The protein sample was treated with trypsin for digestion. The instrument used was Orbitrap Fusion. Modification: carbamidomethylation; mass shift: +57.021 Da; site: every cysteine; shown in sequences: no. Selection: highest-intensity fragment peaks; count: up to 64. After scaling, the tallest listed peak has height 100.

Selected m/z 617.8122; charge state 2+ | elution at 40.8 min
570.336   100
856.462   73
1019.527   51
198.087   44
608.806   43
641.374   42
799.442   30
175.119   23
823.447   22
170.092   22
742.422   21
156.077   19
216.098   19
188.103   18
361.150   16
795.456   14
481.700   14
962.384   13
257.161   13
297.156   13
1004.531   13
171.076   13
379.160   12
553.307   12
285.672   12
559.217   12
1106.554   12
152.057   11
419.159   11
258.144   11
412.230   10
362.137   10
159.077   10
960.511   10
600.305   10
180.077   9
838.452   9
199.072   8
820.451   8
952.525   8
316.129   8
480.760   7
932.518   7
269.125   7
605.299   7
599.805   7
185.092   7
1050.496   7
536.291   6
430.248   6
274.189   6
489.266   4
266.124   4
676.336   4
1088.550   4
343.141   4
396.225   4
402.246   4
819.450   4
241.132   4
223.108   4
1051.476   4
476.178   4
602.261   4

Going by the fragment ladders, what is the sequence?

Precursor at m/z 617.8122 and 2+, hence neutral mass 1233.610 Da.

y ladder as read from the C-terminus, with water plus a proton (19.018) as the base:
y1 175.119: +156.101 = R
y2 274.189: +99.070 = V
y3 402.246: +128.057 = Q
y5 570.336: +168.090 = a gap that could be A + P
y6 641.374: +71.038 = A
y7 742.422: +101.048 = T
y8 799.442: +57.020 = G
y9 856.462: +57.020 = G
y10 1019.527: +163.065 = Y
y11 1106.554: +87.027 = S
The gap from the last y ion to the whole peptide (MH+) is 128.06, which corresponds to Q

b-ion ladder, read starting at the N-terminus, from a single proton (1.007):
b2 216.098: +215.091 = a gap that could be N + T, or Q + S
b3 379.160: +163.062 = Y

The steps fix QSYGGTA[168.090]QVR, where a mass stands for residues that they leave open.

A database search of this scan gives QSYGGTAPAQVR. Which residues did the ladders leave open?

PA accounts for the 168.090 gap (calc. 168.090).
Whole peptide: calculated 1233.610 Da, measured 1233.610.

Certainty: almost certain, 99%
Annotated peaks:
- 175.119: y1
- 274.189: y2
- 402.246: y3
- 570.336: y5
- 641.374: y6
- 742.422: y7
- 799.442: y8
- 856.462: y9
- 1019.527: y10
- 1106.554: y11
- 216.098: b2
- 379.160: b3
- 257.161: y2-NH3
- 553.307: y5-NH3
- 838.452: y9-H2O
- 1088.550: y11-H2O
- 198.087: b2-H2O
- 199.072: b2-NH3
- 361.150: b3-H2O
- 362.137: b3-NH3
- 419.159: b4-NH3
- 476.178: b5-NH3
- 188.103: a2
- 608.806: p-H2O(2+)
- 159.077: int GT
- 297.156: int PAQ
- 396.225: int PAQV